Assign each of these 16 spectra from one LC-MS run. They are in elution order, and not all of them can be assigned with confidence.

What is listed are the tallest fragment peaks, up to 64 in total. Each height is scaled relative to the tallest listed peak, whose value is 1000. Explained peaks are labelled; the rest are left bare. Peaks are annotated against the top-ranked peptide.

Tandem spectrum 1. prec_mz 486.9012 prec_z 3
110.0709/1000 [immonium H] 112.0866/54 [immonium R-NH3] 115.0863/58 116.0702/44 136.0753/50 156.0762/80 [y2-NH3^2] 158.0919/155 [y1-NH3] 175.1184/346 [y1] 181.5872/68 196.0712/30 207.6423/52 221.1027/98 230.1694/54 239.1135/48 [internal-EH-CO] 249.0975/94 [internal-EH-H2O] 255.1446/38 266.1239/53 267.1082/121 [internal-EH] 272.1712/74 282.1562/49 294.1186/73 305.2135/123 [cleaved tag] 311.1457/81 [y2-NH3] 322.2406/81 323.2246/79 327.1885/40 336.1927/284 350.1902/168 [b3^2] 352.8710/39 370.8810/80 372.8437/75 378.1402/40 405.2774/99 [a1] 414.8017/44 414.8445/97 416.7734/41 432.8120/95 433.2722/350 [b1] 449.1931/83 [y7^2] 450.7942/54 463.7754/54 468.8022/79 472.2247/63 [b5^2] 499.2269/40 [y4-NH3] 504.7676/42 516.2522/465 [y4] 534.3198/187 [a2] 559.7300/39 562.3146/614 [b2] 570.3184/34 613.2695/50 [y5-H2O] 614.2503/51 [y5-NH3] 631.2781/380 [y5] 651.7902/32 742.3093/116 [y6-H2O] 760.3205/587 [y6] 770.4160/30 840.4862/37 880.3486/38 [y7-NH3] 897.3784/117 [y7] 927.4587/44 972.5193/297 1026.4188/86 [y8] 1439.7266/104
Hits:
1. [+304.2071]-QEHEDSTH[+15.9949]R - fair

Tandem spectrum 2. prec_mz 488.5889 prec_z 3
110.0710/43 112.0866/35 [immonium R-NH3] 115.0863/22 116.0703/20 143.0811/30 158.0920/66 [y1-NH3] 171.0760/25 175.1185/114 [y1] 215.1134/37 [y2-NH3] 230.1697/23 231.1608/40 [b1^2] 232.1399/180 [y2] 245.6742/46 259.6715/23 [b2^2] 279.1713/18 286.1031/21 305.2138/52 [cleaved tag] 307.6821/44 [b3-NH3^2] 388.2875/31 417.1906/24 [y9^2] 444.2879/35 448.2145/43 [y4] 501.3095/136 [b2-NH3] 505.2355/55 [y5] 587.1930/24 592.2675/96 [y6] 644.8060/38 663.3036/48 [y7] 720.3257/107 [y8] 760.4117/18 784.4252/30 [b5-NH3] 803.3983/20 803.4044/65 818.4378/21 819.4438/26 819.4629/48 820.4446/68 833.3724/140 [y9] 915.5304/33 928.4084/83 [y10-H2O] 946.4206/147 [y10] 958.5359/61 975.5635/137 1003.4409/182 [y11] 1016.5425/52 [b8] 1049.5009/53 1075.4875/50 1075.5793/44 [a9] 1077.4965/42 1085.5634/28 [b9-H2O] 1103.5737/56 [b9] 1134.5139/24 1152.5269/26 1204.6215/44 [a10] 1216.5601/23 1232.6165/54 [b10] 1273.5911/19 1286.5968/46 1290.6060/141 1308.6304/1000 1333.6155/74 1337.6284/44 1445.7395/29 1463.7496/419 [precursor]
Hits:
1. [+304.2071]-RGP[+15.9949]P[+15.9949]GASGSEGR - good
PTMs: a TMTpro tag on the N-terminus, oxidation on P3 and oxidation on P4
Precursor error: -0.0 ppm
Intensity explained: 49%
Backbone bonds with an ion: 11 of 11

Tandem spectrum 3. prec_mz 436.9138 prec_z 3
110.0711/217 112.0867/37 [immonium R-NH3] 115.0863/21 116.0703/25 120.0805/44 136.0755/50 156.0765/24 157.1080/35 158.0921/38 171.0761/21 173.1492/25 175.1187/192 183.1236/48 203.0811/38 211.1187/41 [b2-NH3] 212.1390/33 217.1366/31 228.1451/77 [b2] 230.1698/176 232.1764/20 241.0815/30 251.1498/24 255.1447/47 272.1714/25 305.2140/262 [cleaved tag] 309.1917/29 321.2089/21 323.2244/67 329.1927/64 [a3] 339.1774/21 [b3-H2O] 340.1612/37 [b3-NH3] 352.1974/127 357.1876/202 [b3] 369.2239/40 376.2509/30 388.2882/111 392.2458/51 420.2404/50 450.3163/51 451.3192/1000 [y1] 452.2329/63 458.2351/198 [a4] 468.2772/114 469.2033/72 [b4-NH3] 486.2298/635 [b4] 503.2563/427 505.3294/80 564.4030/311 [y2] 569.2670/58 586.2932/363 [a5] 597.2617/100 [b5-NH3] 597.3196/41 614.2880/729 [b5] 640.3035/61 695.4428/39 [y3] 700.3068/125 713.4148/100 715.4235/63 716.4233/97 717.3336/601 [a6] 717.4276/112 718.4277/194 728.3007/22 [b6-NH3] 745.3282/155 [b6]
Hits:
1. RAEEQMLK[+304.2071] - firm
PTMs: a TMTpro tag on K8
Precursor error: +0.3 ppm
Intensity explained: 60%
Backbone bonds with an ion: 6 of 7
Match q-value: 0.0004

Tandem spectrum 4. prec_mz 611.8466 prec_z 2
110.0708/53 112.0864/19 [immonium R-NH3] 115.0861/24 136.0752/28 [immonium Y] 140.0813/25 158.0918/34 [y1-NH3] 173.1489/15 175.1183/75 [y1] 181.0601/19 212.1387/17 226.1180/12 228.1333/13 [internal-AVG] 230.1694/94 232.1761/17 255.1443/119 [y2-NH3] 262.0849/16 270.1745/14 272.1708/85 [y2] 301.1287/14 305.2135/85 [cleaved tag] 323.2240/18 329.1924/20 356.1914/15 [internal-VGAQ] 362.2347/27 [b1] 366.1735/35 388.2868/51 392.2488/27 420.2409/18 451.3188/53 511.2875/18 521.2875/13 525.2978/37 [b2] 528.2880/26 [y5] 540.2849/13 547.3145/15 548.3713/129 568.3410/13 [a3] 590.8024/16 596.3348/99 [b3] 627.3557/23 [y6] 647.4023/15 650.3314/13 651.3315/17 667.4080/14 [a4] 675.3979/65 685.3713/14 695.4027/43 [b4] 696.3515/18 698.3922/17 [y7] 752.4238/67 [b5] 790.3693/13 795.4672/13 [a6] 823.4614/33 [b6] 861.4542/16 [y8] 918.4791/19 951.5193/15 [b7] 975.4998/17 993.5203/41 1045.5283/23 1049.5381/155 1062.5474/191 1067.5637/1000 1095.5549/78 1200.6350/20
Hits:
1. [+304.2071]-GYAVGAQPR - firm
PTMs: a TMTpro tag on the N-terminus
Precursor error: -0.3 ppm
Intensity explained: 27%
Backbone bonds with an ion: 8 of 8
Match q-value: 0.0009

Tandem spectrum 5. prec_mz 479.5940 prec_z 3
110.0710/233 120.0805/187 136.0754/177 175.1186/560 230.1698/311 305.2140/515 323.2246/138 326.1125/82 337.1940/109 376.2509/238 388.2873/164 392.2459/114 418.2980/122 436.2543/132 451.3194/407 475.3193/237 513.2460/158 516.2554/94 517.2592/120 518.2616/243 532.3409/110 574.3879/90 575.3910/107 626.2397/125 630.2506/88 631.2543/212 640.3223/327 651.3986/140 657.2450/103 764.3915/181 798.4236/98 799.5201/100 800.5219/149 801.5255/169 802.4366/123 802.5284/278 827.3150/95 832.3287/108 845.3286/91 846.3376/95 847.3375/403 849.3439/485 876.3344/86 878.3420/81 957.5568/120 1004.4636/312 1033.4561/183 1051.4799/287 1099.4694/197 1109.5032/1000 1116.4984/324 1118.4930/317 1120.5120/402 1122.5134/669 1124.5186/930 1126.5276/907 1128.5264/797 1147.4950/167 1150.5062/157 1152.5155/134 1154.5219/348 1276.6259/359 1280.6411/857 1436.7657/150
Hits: unassigned

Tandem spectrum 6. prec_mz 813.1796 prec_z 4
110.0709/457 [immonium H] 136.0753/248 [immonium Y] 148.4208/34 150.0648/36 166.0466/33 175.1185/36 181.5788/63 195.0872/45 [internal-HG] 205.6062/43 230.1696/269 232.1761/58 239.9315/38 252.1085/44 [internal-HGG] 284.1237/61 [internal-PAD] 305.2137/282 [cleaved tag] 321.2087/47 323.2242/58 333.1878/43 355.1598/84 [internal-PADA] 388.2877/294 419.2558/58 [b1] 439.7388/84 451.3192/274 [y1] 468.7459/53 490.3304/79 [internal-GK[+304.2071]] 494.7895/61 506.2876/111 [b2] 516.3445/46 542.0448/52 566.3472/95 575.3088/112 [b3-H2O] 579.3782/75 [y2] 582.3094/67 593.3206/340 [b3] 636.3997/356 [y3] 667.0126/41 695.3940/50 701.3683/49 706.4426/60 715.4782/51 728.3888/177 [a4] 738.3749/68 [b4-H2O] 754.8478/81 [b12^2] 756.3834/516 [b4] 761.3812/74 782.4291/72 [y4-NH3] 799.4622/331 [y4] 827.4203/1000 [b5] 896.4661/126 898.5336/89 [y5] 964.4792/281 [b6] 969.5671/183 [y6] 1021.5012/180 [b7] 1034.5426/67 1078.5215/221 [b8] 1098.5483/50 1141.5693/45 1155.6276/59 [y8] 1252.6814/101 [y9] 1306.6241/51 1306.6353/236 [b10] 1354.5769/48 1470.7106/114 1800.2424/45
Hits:
1. [+304.2071]-NSSYAHGGLDSN[+0.9840]GK[+304.2071]PADAVYGQK[+304.2071] - good
PTMs: a TMTpro tag on the N-terminus, deamidation on N12, a TMTpro tag on K14 and a TMTpro tag on K23
Precursor error: +0.3 ppm
Intensity explained: 72%
Backbone bonds with an ion: 18 of 22

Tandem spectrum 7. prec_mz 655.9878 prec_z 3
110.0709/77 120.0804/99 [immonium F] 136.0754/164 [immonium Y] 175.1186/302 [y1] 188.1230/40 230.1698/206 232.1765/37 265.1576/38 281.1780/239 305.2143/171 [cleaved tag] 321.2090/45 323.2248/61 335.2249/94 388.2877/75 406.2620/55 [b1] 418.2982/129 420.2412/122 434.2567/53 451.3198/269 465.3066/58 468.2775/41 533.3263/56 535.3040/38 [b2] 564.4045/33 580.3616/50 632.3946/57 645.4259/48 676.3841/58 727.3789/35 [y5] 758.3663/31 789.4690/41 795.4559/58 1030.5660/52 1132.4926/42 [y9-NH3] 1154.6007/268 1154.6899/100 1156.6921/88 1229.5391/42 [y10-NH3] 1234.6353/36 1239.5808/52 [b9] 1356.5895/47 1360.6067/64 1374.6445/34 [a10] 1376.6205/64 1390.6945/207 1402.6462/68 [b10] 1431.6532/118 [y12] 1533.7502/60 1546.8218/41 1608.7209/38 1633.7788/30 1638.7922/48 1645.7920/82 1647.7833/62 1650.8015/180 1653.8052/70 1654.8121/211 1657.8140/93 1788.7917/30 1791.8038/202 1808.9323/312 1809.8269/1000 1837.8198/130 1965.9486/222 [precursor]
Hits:
1. [+304.2071]-TEQGPPSSEYIFER plus a sodium ion in place of a proton (+21.982 Da), site not determined - tentative

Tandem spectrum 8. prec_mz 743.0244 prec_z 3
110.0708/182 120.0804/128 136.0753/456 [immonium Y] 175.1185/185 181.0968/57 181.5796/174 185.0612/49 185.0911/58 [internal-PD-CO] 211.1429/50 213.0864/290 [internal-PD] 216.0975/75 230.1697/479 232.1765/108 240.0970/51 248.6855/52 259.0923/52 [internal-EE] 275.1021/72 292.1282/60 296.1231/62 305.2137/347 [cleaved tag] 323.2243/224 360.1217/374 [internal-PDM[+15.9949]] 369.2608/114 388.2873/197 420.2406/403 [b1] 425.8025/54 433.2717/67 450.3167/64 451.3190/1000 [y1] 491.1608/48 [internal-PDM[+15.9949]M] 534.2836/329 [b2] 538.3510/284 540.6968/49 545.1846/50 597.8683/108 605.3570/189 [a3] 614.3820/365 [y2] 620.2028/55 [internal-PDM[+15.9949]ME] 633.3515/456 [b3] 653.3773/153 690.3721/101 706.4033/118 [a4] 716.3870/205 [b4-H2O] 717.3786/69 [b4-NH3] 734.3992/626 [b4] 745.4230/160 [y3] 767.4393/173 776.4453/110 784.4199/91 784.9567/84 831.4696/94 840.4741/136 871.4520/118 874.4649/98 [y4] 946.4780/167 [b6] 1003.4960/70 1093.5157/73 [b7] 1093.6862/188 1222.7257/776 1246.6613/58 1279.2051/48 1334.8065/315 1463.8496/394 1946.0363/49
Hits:
1. [+304.2071]-N[+0.9840]NVTPDM[+15.9949]MEEMYK[+304.2071] - good
2. [+304.2071]-N[+0.9840]NVTPDMM[+15.9949]EEMYK[+304.2071] - speculative
The site of the modification is ambiguous.
PTMs: a TMTpro tag on the N-terminus, deamidation on N1, oxidation on M7 and a TMTpro tag on K13
Precursor error: +0.4 ppm
Intensity explained: 50%
Backbone bonds with an ion: 10 of 12
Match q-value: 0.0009

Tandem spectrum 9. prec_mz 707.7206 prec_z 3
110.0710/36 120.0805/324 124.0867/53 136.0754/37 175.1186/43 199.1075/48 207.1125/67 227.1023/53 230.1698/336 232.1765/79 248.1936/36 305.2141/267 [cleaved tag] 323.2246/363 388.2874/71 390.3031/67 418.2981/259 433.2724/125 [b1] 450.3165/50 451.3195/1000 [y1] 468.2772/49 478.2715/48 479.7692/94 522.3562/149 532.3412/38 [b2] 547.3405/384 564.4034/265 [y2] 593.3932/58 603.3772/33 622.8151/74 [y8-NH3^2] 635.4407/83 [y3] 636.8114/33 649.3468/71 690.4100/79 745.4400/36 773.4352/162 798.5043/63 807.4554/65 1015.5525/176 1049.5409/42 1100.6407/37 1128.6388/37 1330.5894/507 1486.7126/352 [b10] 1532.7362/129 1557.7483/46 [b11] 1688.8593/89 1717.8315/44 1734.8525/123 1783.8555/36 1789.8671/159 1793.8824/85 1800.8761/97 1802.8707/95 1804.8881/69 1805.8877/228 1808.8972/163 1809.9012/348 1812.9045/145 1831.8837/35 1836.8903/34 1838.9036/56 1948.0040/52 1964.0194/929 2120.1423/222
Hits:
1. [+304.2071]-QVQSLTC[+57.0215]EVDALK[+304.2071] + a sodium ion in place of a proton (+21.982 Da) (site open) - speculative

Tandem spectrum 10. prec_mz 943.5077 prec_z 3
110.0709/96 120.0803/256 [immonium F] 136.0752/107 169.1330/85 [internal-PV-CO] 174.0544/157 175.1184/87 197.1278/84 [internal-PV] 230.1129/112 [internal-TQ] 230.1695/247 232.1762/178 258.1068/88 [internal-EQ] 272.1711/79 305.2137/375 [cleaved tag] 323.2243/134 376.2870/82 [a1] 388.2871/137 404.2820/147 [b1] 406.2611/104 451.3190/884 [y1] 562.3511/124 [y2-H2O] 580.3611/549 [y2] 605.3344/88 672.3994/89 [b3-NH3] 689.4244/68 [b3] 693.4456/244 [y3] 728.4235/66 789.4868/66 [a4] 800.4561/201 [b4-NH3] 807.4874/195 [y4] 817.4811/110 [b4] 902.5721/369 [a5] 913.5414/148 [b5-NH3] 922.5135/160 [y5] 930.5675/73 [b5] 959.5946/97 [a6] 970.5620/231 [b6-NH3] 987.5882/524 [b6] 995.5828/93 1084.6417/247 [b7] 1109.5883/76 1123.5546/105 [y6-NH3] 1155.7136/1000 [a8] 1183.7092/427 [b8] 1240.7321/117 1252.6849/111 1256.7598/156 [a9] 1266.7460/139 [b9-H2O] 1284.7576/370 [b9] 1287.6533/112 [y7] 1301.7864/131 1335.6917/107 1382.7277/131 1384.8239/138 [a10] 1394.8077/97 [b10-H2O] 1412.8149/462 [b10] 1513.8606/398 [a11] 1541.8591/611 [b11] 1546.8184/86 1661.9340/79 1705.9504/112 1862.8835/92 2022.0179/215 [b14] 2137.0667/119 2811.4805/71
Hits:
1. [+304.2071]-VREQLGPVTQEFW[+31.9898]DNLEK[+304.2071] - good
PTMs: a TMTpro tag on the N-terminus, dioxidation on W13 and a TMTpro tag on K18
Precursor error: +0.4 ppm
Intensity explained: 78%
Backbone bonds with an ion: 15 of 17
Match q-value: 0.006

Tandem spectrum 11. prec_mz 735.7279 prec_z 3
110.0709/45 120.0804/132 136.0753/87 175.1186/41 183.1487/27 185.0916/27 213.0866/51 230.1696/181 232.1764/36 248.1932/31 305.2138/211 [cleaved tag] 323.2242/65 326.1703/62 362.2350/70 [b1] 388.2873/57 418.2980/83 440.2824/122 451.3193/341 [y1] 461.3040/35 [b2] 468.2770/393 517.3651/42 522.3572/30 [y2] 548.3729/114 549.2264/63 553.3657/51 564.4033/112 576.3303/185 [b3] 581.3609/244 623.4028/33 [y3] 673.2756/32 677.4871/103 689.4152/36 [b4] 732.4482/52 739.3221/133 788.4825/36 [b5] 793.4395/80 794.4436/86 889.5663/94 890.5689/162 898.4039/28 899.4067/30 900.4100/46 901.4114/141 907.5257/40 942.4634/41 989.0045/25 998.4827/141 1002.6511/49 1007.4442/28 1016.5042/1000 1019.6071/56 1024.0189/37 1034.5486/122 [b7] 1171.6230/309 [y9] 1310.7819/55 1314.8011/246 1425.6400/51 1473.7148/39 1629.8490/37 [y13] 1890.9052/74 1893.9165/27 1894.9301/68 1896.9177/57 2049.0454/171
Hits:
1. [+304.2071]-GVDIVMDPLGGSDTAK[+304.2071] with a sodium ion in place of a proton (+21.982 Da); the site is not settled - good

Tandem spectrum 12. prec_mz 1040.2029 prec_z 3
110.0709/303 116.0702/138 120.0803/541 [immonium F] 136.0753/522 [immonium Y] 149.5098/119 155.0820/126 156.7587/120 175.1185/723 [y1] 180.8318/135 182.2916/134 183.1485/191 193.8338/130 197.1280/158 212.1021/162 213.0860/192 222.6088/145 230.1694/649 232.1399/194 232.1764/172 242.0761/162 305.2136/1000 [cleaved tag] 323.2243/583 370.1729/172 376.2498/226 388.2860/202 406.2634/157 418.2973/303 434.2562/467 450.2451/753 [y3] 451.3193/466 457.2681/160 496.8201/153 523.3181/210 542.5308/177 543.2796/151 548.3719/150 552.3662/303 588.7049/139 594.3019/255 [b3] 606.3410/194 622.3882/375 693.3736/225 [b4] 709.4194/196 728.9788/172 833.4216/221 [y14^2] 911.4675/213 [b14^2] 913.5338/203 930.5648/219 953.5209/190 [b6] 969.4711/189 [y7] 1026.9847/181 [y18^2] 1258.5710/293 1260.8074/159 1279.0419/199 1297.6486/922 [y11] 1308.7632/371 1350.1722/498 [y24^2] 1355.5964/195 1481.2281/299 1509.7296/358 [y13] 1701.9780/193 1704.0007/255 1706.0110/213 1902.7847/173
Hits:
1. [+304.2071]-DSSVFILGNTDRPDASAVYLQDFQR - good
PTMs: a TMTpro tag on the N-terminus
Precursor error: +5.7 ppm
Intensity explained: 38%
Backbone bonds with an ion: 11 of 24
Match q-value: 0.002

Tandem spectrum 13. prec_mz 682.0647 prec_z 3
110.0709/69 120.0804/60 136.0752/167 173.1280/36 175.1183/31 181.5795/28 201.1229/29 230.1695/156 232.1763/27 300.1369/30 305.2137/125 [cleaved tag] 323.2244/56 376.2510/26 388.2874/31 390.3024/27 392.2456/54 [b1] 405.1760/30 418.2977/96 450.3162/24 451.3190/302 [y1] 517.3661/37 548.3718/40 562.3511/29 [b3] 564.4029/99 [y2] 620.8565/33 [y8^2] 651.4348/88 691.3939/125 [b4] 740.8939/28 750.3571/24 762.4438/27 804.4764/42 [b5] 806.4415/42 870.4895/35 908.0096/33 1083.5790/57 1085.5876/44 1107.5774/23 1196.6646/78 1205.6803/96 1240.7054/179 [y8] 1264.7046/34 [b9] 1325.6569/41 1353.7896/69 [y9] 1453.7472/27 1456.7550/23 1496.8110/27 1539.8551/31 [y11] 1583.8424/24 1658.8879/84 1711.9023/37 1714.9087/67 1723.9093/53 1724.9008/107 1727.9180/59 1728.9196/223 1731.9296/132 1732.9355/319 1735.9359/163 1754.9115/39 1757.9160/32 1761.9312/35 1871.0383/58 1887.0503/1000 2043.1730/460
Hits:
1. [+304.2071]-SLGEIPIVESEIK[+304.2071] and a sodium ion in place of a proton (+21.982 Da), position not fixed by the fragments - good

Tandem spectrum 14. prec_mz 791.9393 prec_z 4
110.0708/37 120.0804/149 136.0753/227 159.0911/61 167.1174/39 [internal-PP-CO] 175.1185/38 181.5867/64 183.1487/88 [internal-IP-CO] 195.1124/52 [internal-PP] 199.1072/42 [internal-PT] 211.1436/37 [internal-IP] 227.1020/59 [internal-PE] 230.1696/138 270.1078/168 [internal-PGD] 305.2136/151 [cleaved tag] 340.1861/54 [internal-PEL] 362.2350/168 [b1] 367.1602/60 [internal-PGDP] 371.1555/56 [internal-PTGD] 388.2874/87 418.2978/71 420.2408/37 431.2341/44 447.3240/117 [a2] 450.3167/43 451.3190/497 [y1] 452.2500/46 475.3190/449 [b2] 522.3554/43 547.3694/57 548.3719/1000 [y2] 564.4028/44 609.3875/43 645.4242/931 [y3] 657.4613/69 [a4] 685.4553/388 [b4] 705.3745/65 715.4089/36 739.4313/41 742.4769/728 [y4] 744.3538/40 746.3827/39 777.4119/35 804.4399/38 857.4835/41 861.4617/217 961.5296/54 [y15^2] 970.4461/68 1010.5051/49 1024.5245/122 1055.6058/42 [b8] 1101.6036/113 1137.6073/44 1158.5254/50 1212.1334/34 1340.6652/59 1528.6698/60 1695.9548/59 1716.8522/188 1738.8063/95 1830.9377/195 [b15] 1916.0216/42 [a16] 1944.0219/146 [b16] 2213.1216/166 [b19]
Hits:
1. [+304.2071]-GIPLPTGDTSPEPELLPGDPLPPPK[+304.2071] plus a sodium ion in place of a proton (+21.982 Da), site not determined - good

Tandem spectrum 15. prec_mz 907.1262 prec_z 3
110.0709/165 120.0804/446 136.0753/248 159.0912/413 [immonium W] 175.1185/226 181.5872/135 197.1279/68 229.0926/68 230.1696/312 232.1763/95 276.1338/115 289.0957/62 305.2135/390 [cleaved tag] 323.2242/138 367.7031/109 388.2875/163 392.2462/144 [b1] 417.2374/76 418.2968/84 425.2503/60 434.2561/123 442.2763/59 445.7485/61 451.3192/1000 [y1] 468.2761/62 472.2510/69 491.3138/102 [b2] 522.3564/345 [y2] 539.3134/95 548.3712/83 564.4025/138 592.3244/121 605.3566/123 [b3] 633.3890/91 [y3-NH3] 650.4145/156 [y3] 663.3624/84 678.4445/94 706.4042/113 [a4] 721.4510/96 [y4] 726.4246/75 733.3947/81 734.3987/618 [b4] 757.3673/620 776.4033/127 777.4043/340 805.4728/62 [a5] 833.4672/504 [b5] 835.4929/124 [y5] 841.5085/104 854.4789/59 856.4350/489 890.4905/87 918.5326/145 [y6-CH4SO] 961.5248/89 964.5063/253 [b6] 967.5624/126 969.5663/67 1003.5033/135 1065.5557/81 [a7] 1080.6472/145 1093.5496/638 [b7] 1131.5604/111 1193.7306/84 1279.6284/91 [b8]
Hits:
1. [+304.2071]-SVNEVMEWMNNVM[+15.9949]NAQAK[+304.2071] - fair
2. [+304.2071]-SVNEVMEWM[+15.9949]NNVMNAQAK[+304.2071] - speculative
The site of the modification is ambiguous.

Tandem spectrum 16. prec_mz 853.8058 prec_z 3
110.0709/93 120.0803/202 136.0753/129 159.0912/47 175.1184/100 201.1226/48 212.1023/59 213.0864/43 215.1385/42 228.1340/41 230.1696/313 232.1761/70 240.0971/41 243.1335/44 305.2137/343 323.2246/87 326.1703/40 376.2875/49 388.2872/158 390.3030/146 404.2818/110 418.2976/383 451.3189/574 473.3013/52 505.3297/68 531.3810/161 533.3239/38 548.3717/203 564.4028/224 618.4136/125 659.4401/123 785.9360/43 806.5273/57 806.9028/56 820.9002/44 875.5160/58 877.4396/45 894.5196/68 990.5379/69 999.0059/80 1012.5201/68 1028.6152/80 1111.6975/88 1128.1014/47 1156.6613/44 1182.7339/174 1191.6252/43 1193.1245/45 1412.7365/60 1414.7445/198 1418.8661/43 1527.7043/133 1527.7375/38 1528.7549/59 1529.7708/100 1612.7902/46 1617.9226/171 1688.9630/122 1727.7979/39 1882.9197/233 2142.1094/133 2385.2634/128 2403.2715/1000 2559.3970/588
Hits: no confident match

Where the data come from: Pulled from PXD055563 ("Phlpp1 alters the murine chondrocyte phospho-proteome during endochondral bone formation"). Material from Mus musculus was analysed. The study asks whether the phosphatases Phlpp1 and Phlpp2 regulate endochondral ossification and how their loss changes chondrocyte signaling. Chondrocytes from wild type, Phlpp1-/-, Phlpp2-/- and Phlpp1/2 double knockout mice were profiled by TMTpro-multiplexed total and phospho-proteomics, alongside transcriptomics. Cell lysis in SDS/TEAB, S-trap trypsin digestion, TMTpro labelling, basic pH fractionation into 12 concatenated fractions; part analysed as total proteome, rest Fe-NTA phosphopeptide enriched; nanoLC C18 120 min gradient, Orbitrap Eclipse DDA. Sample conditions: material: chondrocytes; extract: total protein (unenriched); fraction: 02. Digested with trypsin.